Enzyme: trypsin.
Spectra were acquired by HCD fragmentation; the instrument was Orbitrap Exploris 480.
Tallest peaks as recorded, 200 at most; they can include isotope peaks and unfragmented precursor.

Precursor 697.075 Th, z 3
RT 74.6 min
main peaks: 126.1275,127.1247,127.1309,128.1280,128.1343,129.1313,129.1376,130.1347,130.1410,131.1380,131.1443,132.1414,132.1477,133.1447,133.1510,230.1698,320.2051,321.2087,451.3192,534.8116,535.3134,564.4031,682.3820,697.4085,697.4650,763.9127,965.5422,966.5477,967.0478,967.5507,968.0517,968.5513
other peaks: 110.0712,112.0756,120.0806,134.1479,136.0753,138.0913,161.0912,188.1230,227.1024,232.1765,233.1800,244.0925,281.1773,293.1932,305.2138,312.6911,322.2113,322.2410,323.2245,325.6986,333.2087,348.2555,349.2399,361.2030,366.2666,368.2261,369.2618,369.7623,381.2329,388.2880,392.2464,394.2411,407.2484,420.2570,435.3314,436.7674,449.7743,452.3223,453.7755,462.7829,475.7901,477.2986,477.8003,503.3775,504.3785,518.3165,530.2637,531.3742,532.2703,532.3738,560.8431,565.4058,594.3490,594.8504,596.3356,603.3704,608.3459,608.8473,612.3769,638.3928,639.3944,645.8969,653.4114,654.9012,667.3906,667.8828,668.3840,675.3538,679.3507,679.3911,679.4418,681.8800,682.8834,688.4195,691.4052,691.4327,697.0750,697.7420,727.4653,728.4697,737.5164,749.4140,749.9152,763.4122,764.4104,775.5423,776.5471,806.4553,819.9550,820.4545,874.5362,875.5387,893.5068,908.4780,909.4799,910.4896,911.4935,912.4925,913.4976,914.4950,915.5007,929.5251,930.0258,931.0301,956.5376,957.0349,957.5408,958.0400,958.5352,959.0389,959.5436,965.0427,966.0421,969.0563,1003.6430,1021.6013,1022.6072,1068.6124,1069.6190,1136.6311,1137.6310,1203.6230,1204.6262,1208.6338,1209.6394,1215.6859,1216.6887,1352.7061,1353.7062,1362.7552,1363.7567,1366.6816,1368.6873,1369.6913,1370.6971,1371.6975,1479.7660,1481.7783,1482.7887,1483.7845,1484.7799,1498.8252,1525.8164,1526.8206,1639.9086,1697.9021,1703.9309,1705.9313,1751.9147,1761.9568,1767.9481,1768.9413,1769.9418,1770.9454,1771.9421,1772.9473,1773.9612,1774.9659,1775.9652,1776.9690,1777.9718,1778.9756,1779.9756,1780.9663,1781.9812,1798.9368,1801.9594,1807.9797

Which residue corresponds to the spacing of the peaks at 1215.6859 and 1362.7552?
Taking the difference yields 147.0693, in agreement with phenylalanine (F), residue mass 147.0684.

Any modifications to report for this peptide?
Yes. Mods: a TMTpro tag on the N-terminus, a TMTpro tag on K1 and a TMTpro tag on K9.

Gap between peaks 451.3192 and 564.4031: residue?
Here the gap is 113.0839, a match for leucine or isoleucine (L/I) with its residue mass of 113.0841.

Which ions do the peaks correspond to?
451.3192 is y1, 564.4031 is y2, 727.4653 is y3, 874.5362 is y4, 1021.6013 is y5, 1136.6311 is y6, 1352.7061 is y8, 737.5164 is b1, 369.2618 is b1++, 477.2986 is b3++, 1068.6124 is b4, 534.8116 is b4++, 1215.6859 is b5, 608.3459 is b5++, 1362.7552 is b6, 681.8800 is b6++, 1525.8164 is b7, 763.4122 is b7++, 819.9550 is b8++, 691.4052 is precursor-NH3+++, 697.0750 is precursor+++, 120.0806 is Imm-F, 136.0753 is Imm-Y, 305.2138 is intact tag, 126.1275 is reporter ion, 127.1247 is reporter ion, 127.1309 is reporter ion, 128.1280 is reporter ion, 128.1343 is reporter ion, 129.1313 is reporter ion, 129.1376 is reporter ion, 130.1347 is reporter ion, 130.1410 is reporter ion, 131.1380 is reporter ion, 131.1443 is reporter ion, 132.1414 is reporter ion, 132.1477 is reporter ion, 133.1447 is reporter ion, 133.1510 is reporter ion, 134.1479 is reporter ion, 369.7623 is b1++ isotope, 452.3223 is y1 isotope, 477.8003 is b3++ isotope, 535.3134 is b4++ isotope, 565.4058 is y2 isotope, 608.8473 is b5++ isotope, 682.3820 is b6++ isotope, 682.8834 is b6++ 2nd isotope, 728.4697 is y3 isotope, 1022.6072 is y5 isotope, 1069.6190 is b4 isotope, 1216.6887 is b5 isotope, 1363.7567 is b6 isotope

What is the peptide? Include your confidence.
[+304.2071]-K[+304.2071]SEDFFYIK[+304.2071]
Assignment confidence: 99%
Other candidates: none

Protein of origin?
Leucine zipper putative tumor suppressor 1 (LZTS1, Q9Y250), residues 61 to 69.

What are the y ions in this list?
y1, y2, y3, y4, y5, y6 and y8.

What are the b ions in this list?
b1, b3, b4, b5, b6, b7 and b8.

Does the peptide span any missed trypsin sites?
The sequence shows 1: after K1.